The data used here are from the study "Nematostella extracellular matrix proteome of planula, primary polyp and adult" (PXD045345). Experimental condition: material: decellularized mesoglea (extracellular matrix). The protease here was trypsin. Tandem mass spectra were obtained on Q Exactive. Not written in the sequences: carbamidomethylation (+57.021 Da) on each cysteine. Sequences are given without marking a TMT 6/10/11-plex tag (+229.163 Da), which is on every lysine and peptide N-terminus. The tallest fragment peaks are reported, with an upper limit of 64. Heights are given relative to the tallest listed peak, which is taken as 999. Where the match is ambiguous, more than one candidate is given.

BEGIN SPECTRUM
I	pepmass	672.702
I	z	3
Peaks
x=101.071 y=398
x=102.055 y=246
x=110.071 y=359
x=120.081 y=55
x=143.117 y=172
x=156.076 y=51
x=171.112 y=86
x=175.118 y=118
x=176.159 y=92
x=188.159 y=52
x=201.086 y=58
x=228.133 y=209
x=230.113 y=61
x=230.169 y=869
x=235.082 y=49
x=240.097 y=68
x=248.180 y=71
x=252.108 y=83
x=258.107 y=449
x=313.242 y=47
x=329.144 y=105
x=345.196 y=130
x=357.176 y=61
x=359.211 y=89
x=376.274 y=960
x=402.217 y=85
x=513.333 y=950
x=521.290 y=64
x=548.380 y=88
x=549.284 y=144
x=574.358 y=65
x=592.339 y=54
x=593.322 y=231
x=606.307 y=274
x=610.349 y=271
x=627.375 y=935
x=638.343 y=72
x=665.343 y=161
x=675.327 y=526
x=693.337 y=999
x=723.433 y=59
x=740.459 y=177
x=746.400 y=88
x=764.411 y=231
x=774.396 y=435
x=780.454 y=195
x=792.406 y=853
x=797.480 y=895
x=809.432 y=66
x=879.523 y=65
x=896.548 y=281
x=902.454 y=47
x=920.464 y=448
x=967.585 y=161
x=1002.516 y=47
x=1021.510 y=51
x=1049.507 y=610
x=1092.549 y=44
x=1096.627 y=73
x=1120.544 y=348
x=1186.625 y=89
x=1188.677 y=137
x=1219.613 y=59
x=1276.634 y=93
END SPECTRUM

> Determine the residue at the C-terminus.
That is lysine (K).

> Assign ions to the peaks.
376.274: y1 +K, 513.333: y2 +H, 627.375: y3 +N, 740.459: y4 +I, 797.480: y5 +G, 896.548: y6 +V, 967.585: y7 +A, 1096.627: y8 +E, 345.196: b1 +D, 402.217: b2 +G, 549.284: b3 +F, 606.307: b4 +G, 693.337: b5 +S, 792.406: b6 +V, 920.464: b7 +Q, 1049.507: b8 +E, 1120.544: b9 +A, 1219.613: b10 +V, 1276.634: b11 +G, 610.349: y3-NH3, 723.433: y4-NH3, 780.454: y5-NH3, 879.523: y6-NH3, 675.327: b5-H2O, 774.396: b6-H2O, 902.454: b7-H2O, 521.290: a3, 665.343: a5, 764.411: a6, 1021.510: a8, 1092.549: a9, 143.117: AV-CO internal, 171.112: AV internal, 201.086: EA internal, 228.133: VQ internal, 230.113: QE-CO internal, 240.097: QE-H2O internal, 252.108: NH internal, 258.107: QE internal, 329.144: QEA internal, 357.176: VQE internal, 101.071: Imm-Q, 102.055: Imm-E, 110.071: Imm-H, 120.081: Imm-F, 230.169: intact tag

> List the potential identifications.
DGFGSVQEAVGINHK, 99%

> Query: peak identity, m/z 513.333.
It is y2 at m/z 513.333: the last 2 residues (HK), charge 1+.

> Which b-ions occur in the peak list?
b1, b2, b3, b4, b5, b6, b7, b8, b9, b10 and b11.

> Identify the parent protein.
Dihydroorotate dehydrogenase (quinone), mitochondrial (NEMVEDRAFT_v1g171857, A7SLG1), residues 381 to 395.